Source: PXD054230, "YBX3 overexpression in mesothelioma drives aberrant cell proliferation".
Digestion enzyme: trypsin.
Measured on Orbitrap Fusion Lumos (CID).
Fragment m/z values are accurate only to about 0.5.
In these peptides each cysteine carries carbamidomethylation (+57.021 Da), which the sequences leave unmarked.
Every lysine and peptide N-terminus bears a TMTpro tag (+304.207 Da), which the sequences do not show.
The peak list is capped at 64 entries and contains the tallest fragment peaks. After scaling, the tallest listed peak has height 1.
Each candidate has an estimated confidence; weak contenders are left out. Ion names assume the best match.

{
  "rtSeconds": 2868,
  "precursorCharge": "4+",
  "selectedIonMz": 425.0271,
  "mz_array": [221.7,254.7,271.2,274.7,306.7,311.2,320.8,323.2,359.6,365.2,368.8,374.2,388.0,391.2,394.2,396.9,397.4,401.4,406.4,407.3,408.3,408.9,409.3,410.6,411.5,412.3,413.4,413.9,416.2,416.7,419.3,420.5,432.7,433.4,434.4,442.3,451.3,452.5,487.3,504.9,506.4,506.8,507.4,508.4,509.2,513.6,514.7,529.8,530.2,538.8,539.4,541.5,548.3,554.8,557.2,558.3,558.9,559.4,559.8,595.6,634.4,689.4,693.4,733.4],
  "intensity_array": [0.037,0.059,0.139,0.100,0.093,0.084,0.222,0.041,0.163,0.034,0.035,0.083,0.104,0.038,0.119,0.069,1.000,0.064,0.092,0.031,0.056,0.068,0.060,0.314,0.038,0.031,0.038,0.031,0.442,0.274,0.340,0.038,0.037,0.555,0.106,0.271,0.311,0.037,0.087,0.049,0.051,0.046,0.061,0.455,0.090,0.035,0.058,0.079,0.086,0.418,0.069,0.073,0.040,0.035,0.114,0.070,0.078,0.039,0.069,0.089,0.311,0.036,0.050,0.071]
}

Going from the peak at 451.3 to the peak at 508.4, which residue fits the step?
A gap of 57.1 fits glycine (G), residue mass 57.0.

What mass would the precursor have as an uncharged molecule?
It comes to 1696.079 Da, via (m/z − 1.00728) × 4.

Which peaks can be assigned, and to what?
y3++ 311.2
y5++ 416.7
y1 451.3
y1 isotope 452.5
y2 508.4
y2 isotope 509.2
b4++ 538.8
b5++ 595.6

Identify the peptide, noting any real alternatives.
QKPNLGK (high)

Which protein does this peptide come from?
ATP-binding cassette sub-family E member 1 (ABCE1, P61221), residues 127 to 133.

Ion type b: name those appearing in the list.
b4 and b5.